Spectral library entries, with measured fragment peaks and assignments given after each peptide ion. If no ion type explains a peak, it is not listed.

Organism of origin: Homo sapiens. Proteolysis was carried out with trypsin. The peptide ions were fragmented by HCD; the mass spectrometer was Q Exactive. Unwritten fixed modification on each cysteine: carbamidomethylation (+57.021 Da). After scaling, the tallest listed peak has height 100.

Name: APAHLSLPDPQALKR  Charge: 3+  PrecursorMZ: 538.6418
[84.045,16] <Q-NH3 immonium>
[84.081,7] <K-NH3 immonium>
[86.097,63] <L/I immonium>
[110.072,100] <H immonium>
[141.102,13] <a2>
[169.097,15] <b2>
[173.128,6] <int(LS-CO)>
[175.119,32] <y1>
[185.092,7] <int(PD-CO)>
[201.123,5] <int(LS)>
[209.102,7] <int(AH)>
[213.087,22] <int(PD)>
[223.154,12] <int(HL-CO)>
[226.118,16] <int(PQ)>
[251.149,15] <int(HL)>
[297.155,8] <int(PQA)>
[306.155,9] <int(PAH)>
[322.189,6] <int(AHL)>
[338.183,8] <int(HLS)>
[349.198,7] <a4>
[356.726,22] <y6 2+>
[377.188,7] <b4>
[416.296,8] <y3>
[462.283,6] <a5>
[487.334,32] <y4>
[490.275,7] <b5>
[506.270,5] <int(PAHLS)>
[559.301,9] <b6-H2O>
[577.312,6] <b6>
[598.366,8] <y5-NH3>
[615.396,21] <y5>
[672.386,6] <b7-H2O>
[690.397,9] <b7>
[712.448,41] <y6>
Estimated confidence: 0.99

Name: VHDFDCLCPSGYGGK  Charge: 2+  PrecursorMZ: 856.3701
[120.081,15] <F immonium>
[129.102,40] <y1-H2O>
[130.086,16] <y1-NH3>
[133.043,12] <C(cam) immonium>
[136.075,11] <Y immonium>
[147.112,29] <y1>
[204.134,16] <y2>
[209.139,28] <a2>
[237.134,100] <b2>
[242.113,8] <int(PSG)>
[261.155,43] <y3>
[334.150,9] <b3-H2O>
[352.162,50] <b3>
[424.217,13] <y4>
[481.239,24] <y5>
[515.190,11] <int(HDFD)>
[568.271,11] <y6>
[614.260,9] <b5>
[647.319,12] <y7-H2O>
[665.329,86] <y7>
[806.827,10] <y14 2+>
[1098.467,9] <y10>
[1360.569,10] <y12>
[1475.601,14] <y13>
Estimated confidence: 0.99

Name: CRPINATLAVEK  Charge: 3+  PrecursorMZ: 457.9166
[129.102,100] <y1-H2O>
[130.086,46] <y1-NH3>
[133.043,14] <a1>
[147.112,70] <y1>
[258.144,76] <y2-H2O>
[268.165,13] <int(ATL-H2O)>
[276.155,60] <y2>
[286.175,31] <int(ATL)>
[300.112,47] <b2-NH3>
[317.139,46] <b2>
[321.158,24] <b5 2+>
[325.184,14] <int(PIN)>
[375.223,41] <y3>
[446.260,78] <y4>
[499.280,29] <a4>
[527.276,46] <b4>
[559.346,49] <y5>
[641.321,53] <b5>
[660.396,22] <y6>
[684.361,20] <a6>
[712.360,19] <b6>
[796.382,14] <b7-NH3>
Estimated confidence: 0.99